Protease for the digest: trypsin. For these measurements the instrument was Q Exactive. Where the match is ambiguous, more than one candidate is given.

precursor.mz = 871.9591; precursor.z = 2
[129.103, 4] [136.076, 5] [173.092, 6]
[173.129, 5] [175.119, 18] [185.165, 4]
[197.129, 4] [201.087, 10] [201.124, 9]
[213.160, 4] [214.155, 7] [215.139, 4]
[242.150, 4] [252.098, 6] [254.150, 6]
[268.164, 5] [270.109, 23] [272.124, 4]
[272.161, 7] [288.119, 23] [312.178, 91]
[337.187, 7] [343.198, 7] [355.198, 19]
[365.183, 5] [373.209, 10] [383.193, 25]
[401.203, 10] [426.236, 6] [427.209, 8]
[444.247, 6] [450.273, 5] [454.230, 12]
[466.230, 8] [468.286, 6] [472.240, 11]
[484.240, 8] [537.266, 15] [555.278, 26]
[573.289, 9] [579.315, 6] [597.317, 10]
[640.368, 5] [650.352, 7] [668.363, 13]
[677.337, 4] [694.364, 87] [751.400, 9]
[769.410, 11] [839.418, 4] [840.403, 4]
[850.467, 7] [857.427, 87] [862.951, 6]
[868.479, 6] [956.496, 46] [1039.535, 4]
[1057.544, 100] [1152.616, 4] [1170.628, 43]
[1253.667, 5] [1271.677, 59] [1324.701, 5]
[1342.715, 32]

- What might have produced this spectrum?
  EASLATLTVYPGLDHR
Match confidence: secure, 99%

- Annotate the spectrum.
  175.119 is y1 +R, 312.178 is y2 +H, 427.209 is y3 +D, 597.317 is y5 +GL, 694.364 is y6 +P, 857.427 is y7 +Y, 956.496 is y8 +V, 1057.544 is y9 +T, 1170.628 is y10 +L, 1271.677 is y11 +T, 1342.715 is y12 +A, 201.087 is b2 +EA, 288.119 is b3 +S, 401.203 is b4 +L, 472.240 is b5 +A, 573.289 is b6 +T, 677.337 is y6-NH3, 839.418 is y7-H2O, 840.403 is y7-NH3, 1039.535 is y9-H2O, 1152.616 is y10-H2O, 1253.667 is y11-H2O, 1324.701 is y12-H2O, 270.109 is b3-H2O, 383.193 is b4-H2O, 454.230 is b5-H2O, 555.278 is b6-H2O, 668.363 is b7-H2O, 769.410 is b8-H2O, 868.479 is b9-H2O, 173.092 is a2, 373.209 is a4, 444.247 is a5, 862.951 is p-H2O++, 173.129 is internal-SL-CO, 197.129 is internal-TL-H2O, 201.124 is internal-SL, 215.139 is internal-TL, 254.150 is internal-ASL-H2O, 268.164 is internal-PGL, 272.161 is internal-ASL, 343.198 is internal-ASLA, 136.076 is immonium Y

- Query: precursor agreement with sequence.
  Since the calculated m/z is 871.9572, the error works out to +2.1 ppm.

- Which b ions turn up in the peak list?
  b2, b3, b4, b5 and b6.